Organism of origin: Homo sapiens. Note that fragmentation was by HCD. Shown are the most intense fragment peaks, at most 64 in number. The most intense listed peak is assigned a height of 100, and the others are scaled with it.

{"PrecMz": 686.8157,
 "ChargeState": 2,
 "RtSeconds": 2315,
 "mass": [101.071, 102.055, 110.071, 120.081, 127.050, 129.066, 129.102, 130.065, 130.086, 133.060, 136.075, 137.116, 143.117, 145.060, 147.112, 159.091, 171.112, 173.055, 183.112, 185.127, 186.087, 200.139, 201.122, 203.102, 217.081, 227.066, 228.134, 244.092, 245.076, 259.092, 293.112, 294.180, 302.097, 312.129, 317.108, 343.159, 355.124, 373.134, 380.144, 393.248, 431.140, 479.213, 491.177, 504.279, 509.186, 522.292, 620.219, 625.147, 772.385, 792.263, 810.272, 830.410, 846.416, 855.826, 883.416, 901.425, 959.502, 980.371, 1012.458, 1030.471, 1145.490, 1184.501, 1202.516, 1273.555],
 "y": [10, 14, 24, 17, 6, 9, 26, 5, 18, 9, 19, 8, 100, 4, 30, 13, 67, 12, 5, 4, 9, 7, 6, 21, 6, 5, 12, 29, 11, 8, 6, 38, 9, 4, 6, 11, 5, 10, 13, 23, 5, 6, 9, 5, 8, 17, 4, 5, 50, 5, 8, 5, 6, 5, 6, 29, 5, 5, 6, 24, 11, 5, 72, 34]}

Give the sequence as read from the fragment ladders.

Converting the precursor at m/z 686.8157 (2+) to neutral mass gives 1371.617 Da.

y series read C-terminus first; origin at water plus a proton (19.018):
y1 147.112: +128.094 = K
y2 294.180: +147.068 = F
y3 393.248: +99.068 = V
y4 522.292: +129.044 = E
y6 772.385: +250.093 = a gap consistent with S + Y
y7 901.425: +129.040 = E
y8 1030.471: +129.046 = E
y9 1145.490: +115.019 = D
y10 1202.516: +57.026 = G
y11 1273.555: +71.039 = A
Beyond the last y ion, up to the whole peptide (MH+): 99.07 = V

b series | from N-terminus | start H+ (1.007):
b2 171.112: +170.105 = a gap consistent with A + V, or G + L/I
b3 228.134: +57.022 = G
b4 343.159: +115.025 = D

Putting the steps together: VAGDEE<gap 250.093>EVFK. This is not a full sequence.

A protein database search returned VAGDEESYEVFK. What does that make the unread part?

250.093: SY, 250.095 by calculation
Calculated mass 1371.619 Da; observed 1371.617 Da.

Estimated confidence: very strong, 99%
Peak labels: [(143.117, "a2"), (1202.516, "y10"), (171.112, "b2"), (772.385, "y6"), (294.180, "y2"), (1273.555, "y11"), (147.112, "y1"), (901.425, "y7"), (244.092, "internal AGD"), (129.102, "y1-H2O"), (1030.471, "y8"), (393.248, "y3"), (136.075, "imm. Y"), (130.086, "y1-NH3"), (522.292, "y4"), (120.081, "imm. F"), (102.055, "imm. E"), (380.144, "internal ESY"), (228.134, "b3"), (173.055, "internal GD"), (245.076, "internal DE"), (1145.490, "y9"), (343.159, "b4"), (101.071, "internal AG-CO"), (373.134, "internal AGDE"), (129.066, "internal AG"), (302.097, "internal GDE"), (509.186, "internal EESY"), (259.092, "internal EE"), (200.139, "a3"), (293.112, "internal YE"), (883.416, "y7-H2O"), (479.213, "internal SYEV"), (1012.458, "y8-H2O"), (217.081, "internal ES"), (504.279, "y4-H2O"), (1184.501, "y10-H2O"), (431.140, "internal GDEE"), (227.066, "internal DE-H2O"), (145.060, "internal GD-CO")]